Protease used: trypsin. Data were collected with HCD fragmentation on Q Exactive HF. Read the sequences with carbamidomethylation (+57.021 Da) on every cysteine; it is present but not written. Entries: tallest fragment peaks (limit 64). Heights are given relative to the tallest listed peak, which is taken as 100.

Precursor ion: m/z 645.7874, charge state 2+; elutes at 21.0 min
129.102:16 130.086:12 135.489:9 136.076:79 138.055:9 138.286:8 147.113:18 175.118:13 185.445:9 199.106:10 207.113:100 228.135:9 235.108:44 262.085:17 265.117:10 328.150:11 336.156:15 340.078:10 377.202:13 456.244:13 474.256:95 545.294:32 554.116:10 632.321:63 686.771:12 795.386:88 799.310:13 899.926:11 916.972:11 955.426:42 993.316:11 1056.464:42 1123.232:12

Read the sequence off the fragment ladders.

Precursor neutral mass is 1289.560 Da (m/z 645.7874, charge state 2+).

Beginning at water plus a proton (19.018), read the y ions from the C-terminus:
y1 147.113: +128.095 = K
y3 377.202: +230.089 = a mass that would fit E + T, or M + V
y4 474.256: +97.054 = P
y5 545.294: +71.038 = A
y6 632.321: +87.027 = S
y7 795.386: +163.065 = Y
y8 955.426: +160.040 = C(+57.02)
y9 1056.464: +101.038 = T
MH+ - last y ion: 234.10 = a mass that would fit A + Y, or F + S, or H + P

b ladder (N-terminus first), start = proton (1.007):
b2 235.108: +234.101 = a mass that would fit A + Y, or F + S, or H + P
b3 336.156: +101.048 = T

What the steps support is <gap 234.101>TCYSAP<gap 230.089>K; they leave the rest open.

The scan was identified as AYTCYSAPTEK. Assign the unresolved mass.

The gap of 234.101 is AY, calculated 234.100.
The gap of 230.089 is TE, calculated 230.090.
The whole peptide comes to 1289.560 Da, against 1289.560 measured.

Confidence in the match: 0.99
Fragment ions: y1 147.113 | y3 377.202 | y4 474.256 | y5 545.294 | y6 632.321 | y7 795.386 | y8 955.426 | y9 1056.464 | b2 235.108 | b3 336.156 | y1-H2O 129.102 | y1-NH3 130.086 | y4-H2O 456.244 | b7-H2O 799.310 | a2 207.113 | internal PT 199.106 | internal TC 262.085 | internal YT 265.117 | internal PTE 328.150 | Y immonium 136.076